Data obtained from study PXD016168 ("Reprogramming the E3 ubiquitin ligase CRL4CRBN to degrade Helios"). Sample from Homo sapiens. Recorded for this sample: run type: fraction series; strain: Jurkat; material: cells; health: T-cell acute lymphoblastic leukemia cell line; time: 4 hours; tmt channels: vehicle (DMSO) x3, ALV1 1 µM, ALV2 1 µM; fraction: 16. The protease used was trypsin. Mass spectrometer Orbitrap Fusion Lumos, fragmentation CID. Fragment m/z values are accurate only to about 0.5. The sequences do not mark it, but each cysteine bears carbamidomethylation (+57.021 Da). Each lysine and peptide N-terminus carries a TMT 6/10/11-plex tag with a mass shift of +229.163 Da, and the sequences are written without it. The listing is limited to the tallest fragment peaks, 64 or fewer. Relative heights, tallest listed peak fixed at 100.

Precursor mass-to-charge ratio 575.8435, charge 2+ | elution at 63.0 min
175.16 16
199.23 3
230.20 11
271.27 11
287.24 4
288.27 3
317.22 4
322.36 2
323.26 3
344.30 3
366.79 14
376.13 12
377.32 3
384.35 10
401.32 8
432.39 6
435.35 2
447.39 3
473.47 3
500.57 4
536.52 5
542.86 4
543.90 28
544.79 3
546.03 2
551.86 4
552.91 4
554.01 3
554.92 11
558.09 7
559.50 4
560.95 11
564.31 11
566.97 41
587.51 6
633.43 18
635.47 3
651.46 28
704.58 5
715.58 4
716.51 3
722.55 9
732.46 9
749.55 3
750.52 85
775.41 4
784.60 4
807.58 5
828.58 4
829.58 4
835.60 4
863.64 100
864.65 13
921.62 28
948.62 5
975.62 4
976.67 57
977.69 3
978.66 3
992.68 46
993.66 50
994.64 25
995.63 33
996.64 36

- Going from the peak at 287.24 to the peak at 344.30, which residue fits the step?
  That is a gap of 57.06, so it matches glycine (G) (residue mass 57.02).

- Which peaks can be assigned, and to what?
  m/z 175.16: y_1
m/z 288.27: y_2
m/z 500.57: y_4
m/z 587.51: y_5
m/z 750.52: y_6
m/z 376.13: y_6^2+
m/z 807.58: y_7
m/z 287.24: b_1
m/z 344.30: b_2
m/z 564.31: b_4
m/z 651.46: b_5
m/z 863.64: b_7
m/z 976.67: b_8
m/z 271.27: y_2-NH3
m/z 366.79: y_6-H2O^2+
m/z 633.43: b_5-H2O
m/z 732.46: b_6-H2O
m/z 722.55: a_6
m/z 835.60: a_7
m/z 384.35: y_3-NH3 or b_3-NH3
m/z 401.32: b_3 or y_3
m/z 566.97: parent-H2O^2+
m/z 977.69: b_8 M+1

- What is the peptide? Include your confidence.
  GGGYSVLIR
Certainty: 99%

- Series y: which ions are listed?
  y1, y2, y4, y5, y6 and y7.